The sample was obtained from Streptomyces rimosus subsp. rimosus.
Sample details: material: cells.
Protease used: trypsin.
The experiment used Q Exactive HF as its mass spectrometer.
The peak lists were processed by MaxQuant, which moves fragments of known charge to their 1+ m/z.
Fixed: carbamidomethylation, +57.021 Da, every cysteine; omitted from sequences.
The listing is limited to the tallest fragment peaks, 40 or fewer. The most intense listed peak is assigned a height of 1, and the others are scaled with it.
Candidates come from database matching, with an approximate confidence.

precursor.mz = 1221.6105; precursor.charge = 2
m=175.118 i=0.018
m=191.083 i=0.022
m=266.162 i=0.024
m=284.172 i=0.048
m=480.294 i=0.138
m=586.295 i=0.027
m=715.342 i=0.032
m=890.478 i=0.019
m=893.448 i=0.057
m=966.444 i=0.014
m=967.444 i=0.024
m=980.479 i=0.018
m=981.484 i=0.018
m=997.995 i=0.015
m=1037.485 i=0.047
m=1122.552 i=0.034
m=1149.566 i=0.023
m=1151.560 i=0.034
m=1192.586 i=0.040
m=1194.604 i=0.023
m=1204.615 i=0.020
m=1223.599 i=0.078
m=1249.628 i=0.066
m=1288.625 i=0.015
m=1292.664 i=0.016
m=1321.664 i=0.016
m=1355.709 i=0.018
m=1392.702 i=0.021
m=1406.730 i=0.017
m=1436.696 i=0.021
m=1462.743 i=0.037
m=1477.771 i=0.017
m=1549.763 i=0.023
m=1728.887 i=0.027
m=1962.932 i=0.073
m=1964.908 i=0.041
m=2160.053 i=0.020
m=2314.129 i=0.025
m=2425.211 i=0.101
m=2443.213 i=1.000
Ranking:
1) ITAYHEGGHALVAAASPNSDPVHK, 0.90
Monoisotopic mass: 2441.2088 Da
Bond coverage: 11 of 23
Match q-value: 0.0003
Measured neutral mass: 2441.206 Da
Peak annotations: 266.162 is y2-18, 284.172 is y2, 480.294 is y4, 586.295 is b5, 715.342 is b6, 893.448 is y8, 966.444 is b9, 980.479 is y9, 981.484 is y9 isotope, 1037.485 is b10, 1122.552 is y11, 1249.628 is b12, 1292.664 is y13, 1462.743 is b15, 1549.763 is b16, 1962.932 is b20